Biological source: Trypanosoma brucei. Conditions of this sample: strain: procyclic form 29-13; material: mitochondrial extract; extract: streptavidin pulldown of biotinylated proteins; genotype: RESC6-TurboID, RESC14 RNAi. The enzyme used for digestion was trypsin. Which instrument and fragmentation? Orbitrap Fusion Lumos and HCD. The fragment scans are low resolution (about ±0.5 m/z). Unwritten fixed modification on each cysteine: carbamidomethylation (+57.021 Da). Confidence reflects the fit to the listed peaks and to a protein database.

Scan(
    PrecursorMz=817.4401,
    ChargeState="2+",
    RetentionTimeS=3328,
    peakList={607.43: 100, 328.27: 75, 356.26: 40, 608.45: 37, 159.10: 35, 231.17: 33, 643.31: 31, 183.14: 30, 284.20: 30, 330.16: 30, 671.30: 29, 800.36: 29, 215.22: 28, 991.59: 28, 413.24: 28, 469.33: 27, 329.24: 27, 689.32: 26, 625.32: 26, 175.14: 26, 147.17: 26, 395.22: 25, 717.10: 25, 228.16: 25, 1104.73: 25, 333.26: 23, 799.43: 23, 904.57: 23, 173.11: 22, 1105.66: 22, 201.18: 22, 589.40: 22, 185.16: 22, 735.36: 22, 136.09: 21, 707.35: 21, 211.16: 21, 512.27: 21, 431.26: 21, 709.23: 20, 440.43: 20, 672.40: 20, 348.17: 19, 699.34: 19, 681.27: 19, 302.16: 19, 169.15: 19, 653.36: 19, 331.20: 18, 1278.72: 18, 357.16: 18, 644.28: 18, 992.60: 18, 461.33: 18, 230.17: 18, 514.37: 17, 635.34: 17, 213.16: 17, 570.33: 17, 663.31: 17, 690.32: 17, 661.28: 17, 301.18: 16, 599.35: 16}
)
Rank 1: EATEVLSSPIPSYLK
ID confidence: 0.99
Formula: C74H120N16O25; Calculated mass: 1632.8611 Da; Share of listed intensity explained: 37%; Bonds covered: 8 of 14; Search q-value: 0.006; Protein: Oxidoreductase, putative (Tb10.6k15.0820, Q38A19); Location: 16-30; Species: Trypanosoma brucei
What each peak is:
147.17	y1
607.43	y5
904.57	y8
991.59	y9
1104.73	y10
201.18	b2
302.16	b3
431.26	b4
643.31	b6
589.40	y5-H2O
183.14	b2-H2O
284.20	b3-H2O
413.24	b4-H2O
512.27	b5-H2O
625.32	b6-H2O
799.43	b8-H2O
173.11	a2
136.09	imm(Y)
608.45	y5 isotope
992.60	y9 isotope
1105.66	y10 isotope